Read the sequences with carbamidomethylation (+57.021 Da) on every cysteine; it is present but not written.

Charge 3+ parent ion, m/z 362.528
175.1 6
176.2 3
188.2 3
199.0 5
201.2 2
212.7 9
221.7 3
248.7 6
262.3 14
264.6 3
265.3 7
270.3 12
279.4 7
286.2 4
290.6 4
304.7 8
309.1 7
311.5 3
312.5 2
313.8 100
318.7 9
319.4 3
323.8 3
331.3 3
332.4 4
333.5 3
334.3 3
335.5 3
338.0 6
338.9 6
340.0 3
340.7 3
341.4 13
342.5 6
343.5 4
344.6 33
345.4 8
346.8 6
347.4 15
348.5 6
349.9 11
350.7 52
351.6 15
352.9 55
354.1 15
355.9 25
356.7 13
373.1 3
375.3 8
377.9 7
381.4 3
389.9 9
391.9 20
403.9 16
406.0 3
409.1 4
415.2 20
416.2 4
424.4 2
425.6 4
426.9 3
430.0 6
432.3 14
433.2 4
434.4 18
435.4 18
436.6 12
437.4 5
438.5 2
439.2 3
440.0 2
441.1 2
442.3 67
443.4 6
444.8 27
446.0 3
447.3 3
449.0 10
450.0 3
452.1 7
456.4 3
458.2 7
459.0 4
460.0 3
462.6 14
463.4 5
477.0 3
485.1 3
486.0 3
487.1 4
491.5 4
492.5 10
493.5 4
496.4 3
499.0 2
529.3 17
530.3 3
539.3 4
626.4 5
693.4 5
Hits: {"ESSRPPGISR": 0.99}
Molecular formula: C44H76N16O16
Backbone bonds with an ion: 7 of 9
Measured neutral mass: 1084.562 Da
Stretches of unproven order: E1-S3
Explained peaks: 175.1 is y1, 262.3 is y2, 375.3 is y3, 432.3 is y4, 529.3 is y5, 626.4 is y6, 313.8 is y6²⁺, 391.9 is y7²⁺, 415.2 is y4-NH3, 442.3 is b4-H2O, 270.3 is b5-H2O²⁺, 347.4 is b7-H2O²⁺, 403.9 is b8-H2O²⁺, 416.2 is y4-NH3+i, 433.2 is y4+i, 443.4 is b4-H2O+i, 530.3 is y5+i

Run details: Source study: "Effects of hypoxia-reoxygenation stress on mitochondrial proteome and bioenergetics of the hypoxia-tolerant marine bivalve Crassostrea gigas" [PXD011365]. Sampled organism(s): Magallana gigas. Experimental condition: material: gill mitochondria; extract: phosphoprotein-enriched mitochondrial proteins. Digestion: trypsin. Fragment tolerance: 0.5 m/z.